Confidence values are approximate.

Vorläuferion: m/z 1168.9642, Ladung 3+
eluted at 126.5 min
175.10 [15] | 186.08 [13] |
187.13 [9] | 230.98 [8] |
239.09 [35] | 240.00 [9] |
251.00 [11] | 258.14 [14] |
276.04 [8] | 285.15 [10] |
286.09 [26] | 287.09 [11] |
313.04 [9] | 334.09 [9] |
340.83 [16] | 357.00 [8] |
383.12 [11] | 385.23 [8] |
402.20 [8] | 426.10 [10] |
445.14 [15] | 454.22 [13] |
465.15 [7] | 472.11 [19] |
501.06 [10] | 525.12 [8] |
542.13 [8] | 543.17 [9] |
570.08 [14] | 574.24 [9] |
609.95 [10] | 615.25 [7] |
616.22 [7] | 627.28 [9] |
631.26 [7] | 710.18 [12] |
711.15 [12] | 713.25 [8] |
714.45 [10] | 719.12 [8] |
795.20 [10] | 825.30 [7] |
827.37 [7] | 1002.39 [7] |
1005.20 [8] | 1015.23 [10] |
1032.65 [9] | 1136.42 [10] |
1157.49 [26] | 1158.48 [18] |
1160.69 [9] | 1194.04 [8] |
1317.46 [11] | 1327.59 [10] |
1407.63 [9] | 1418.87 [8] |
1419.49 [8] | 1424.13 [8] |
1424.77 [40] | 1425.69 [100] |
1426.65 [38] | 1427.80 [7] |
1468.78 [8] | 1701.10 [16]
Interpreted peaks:
m/z 175.10: y1 +R
m/z 402.20: y3 +VK
m/z 501.06: y4 +V
m/z 251.00: y4^2+
m/z 615.25: y5 +N
m/z 714.45: y6 +V
m/z 827.37: y7 +L
m/z 1157.49: y11
m/z 1327.59: y13 +AV
m/z 1424.77: y14 +P
m/z 1418.87: y26^2+
m/z 1468.78: y27^2+ +V
m/z 357.00: b4
m/z 570.08: b6 +NV
m/z 285.15: y2-18
m/z 385.23: y3-17
m/z 1407.63: y14-17
m/z 258.14: a3
m/z 542.13: a6
m/z 286.09: b3 or y2-17
m/z 1158.48: y11 iso1
Best hit: ADVANVVGFIDDQQFGEFKPAVGTTALVNVVKR (90%)
PTMs: none; Share of listed intensity explained: 33%; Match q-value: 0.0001; Protein: Uncharacterized protein ORF123 (ORF123, F1D1E6); Residues the ladder does not order: A1-A4, N5-V6, G8-K19, A21-V22, G23-A26, V31-K32

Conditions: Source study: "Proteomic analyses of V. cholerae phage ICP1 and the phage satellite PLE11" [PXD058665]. Species in the dataset: Vibrio cholerae O1 biovar El Tor str. N16961 and Vibrio phage ICP1_2006_E. Sample details: strain: ICP1_2006_Dha_E deltaCRISPR deltacas2-3; material: purified ICP1 virions; genotype: PLE-negative host; treatment: infection with ICP1_2006_Dha_E deltaCRISPR deltacas2-3 at MOI 2.5. Protease: trypsin. Spectra were recorded on Orbitrap Fusion Lumos using HCD fragmentation. Fragment tolerance: 0.5 m/z.